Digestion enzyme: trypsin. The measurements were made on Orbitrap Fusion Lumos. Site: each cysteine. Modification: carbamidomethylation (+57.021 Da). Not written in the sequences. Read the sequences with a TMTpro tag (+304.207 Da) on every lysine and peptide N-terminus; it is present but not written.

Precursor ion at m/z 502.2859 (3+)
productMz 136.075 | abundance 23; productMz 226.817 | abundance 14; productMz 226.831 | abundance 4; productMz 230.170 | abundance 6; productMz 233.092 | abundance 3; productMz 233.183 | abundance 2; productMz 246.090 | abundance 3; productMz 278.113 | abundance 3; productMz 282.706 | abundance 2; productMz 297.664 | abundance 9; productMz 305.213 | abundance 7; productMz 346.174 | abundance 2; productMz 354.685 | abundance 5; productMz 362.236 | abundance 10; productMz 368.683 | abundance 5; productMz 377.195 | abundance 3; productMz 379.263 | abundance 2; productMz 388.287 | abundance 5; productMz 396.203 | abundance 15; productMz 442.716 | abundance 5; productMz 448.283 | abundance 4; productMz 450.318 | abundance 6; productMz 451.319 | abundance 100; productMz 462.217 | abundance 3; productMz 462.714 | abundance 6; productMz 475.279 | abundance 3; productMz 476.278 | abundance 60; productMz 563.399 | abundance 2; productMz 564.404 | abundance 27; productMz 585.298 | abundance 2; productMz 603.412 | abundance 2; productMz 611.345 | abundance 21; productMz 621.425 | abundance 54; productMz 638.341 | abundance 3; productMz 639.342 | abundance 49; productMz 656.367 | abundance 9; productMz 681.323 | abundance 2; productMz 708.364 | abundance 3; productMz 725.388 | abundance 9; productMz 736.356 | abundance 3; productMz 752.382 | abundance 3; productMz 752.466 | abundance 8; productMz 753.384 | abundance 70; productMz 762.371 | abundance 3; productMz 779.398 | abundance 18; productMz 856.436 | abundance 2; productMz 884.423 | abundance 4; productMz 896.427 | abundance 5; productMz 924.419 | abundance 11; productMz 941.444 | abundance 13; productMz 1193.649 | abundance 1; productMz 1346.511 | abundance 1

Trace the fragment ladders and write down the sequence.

The neutral mass of the precursor (m/z 502.2859, 3+) is 1503.836 Da.

y ladder (C-terminus first), start = water + proton (19.018):
y1 451.319: +432.301 = K(+304.21)
y2 564.404: +113.085 = L/I
y3 621.425: +57.021 = G
y4 752.466: +131.041 = M
Between the last y ion and the whole peptide (MH+): 752.38 = a stretch that the mass alone does not identify

The b-ion series, read from the N-terminus, with a start of 1.007 (one proton):
b1 362.236: +361.229 = G with the terminal +304.21
b2 476.278: +114.042 = N
b3 639.342: +163.064 = Y
b4 753.384: +114.042 = N
b5 884.423: +131.039 = M
b6 941.444: +57.021 = G
What remains between the final b ion and the whole peptide (MH+, less water)? 545.39 = a mass that would fit K(+304.21) + L/I

It matches GNYNMGLK, which is 1503.836 Da by calculation. The mass differences alone cannot distinguish L from I.

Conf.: 0.99
Fragment annotation: 451.319 y1 | 753.384 b4 | 476.278 b2 | 621.425 y3 | 639.342 b3 | 564.404 y2 | 136.075 imm(Y) | 611.345 a3 | 941.444 b6 | 924.419 b6-NH3 | 362.236 b1 | 725.388 a4 | 752.466 y4 | 305.213 whole tag | 448.283 a2 | 884.423 b5 | 278.113 internal-NY | 736.356 b4-NH3 | 246.090 internal-NM | 282.706 y2 2+ | 603.412 y3-H2O